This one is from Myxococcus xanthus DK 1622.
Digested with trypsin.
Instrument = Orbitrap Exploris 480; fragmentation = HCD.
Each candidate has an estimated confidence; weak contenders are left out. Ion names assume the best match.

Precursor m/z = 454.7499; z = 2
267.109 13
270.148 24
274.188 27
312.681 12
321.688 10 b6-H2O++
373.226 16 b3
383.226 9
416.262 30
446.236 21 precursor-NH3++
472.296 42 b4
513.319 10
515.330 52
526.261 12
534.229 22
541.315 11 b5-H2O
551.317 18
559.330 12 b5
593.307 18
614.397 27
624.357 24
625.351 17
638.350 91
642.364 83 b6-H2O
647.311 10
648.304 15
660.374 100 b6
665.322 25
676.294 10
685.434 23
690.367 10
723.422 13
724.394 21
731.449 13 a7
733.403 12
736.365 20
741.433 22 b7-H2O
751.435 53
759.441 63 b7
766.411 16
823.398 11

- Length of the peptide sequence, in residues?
  8 residues in total.

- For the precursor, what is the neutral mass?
  Computed: 907.485 Da. Method: (m/z − 1.00728) × 2.

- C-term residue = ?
  Methionine, written M.

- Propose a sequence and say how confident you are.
    KMLVSTVM: 98%

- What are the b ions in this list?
  b3, b4, b5, b6 and b7.

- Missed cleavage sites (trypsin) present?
  Missed cleavage count: 1; located after K1.